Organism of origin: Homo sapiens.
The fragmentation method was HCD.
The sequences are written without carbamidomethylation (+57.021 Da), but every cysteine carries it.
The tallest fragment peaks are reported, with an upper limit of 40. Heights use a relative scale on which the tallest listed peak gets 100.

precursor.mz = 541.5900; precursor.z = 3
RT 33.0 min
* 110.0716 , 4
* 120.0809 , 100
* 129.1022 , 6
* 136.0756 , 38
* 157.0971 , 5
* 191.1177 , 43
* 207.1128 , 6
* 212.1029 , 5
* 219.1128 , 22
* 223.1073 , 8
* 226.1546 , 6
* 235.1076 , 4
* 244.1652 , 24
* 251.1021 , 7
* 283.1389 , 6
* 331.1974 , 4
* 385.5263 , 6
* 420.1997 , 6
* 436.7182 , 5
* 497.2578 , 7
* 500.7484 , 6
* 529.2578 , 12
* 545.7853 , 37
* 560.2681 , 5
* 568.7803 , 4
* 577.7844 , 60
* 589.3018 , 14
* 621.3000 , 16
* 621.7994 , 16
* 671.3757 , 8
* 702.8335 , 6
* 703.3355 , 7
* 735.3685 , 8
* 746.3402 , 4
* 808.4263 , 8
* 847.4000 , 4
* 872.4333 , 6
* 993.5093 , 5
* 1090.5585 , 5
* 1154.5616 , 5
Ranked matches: {"FAYSPGGAHGM(+15.99)LSSPK": "99%"}
Modifications: oxidation on M11; Protein: AT-rich interactive domain-containing protein 3A (ARID3A, Q99856); Species: Homo sapiens
Annotated peaks: 244.17 [y2 +PK]; 331.20 [y3 +S]; 735.37 [y7]; 872.43 [y8 +H]; 436.72 [y8++]; 500.75 [y10++ +GA]; 529.26 [y11++ +G]; 1154.56 [y12 +P]; 577.78 [y12++]; 621.30 [y13++ +S]; 702.83 [y14++ +Y]; 219.11 [b2 +FA]; 129.10 [y1-H2O]; 226.15 [y2-H2O]; 157.10 [y3-H2O++]; 671.38 [y7-CH4SO]; 808.43 [y8-CH4SO]; 993.51 [y11-CH4SO]; 497.26 [y11-CH4SO++]; 1090.56 [y12-CH4SO]; 545.79 [y12-CH4SO++]; 568.78 [y12-H2O++]; 589.30 [y13-CH4SO++]; 191.12 [a2]; 207.11 [int(AY-CO)]; 212.10 [int(PGG)]; 223.11 [int(YS-CO)]; 235.11 [int(AY)]; 251.10 [int(YS)]; 283.14 [int(PGGA)]; 420.20 [int(PGGAH)]; 110.07 [immonium H]; 120.08 [immonium F]; 136.08 [immonium Y]; 621.80 [y13++ isotope]; 703.34 [y14++ isotope]